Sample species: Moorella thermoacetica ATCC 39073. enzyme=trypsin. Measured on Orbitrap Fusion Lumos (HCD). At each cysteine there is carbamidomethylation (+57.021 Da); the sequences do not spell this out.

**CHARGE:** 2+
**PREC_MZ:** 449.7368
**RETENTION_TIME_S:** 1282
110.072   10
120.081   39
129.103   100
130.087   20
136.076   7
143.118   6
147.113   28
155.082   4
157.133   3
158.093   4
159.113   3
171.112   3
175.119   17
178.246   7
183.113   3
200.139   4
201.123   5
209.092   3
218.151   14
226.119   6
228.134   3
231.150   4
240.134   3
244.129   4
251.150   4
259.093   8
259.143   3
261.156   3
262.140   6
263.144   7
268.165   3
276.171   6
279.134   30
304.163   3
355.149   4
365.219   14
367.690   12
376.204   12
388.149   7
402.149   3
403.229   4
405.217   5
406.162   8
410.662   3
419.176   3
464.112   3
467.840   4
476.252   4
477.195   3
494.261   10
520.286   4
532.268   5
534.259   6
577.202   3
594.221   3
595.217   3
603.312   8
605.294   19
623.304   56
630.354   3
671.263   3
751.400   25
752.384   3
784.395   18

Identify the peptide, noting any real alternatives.
* FKEEFAK, probability 99%

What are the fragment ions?
  147.113 y1+
  218.151 y2+
  365.219 y3+
  494.261 y4+
  623.304 y5+
  751.400 y6+
  376.204 y6++
  276.171 b2+
  405.217 b3+
  534.259 b4+
  129.103 y1-H2O+
  130.087 y1-NH3+
  200.139 y2-H2O+
  201.123 y2-NH3+
  476.252 y4-H2O+
  605.294 y5-H2O+
  367.690 y6-NH3++
  259.143 b2-NH3+
  259.093 internal-EE
  388.149 internal-EEF-H2O
  406.162 internal-EEF
  477.195 internal-EEFA
  120.081 Imm-F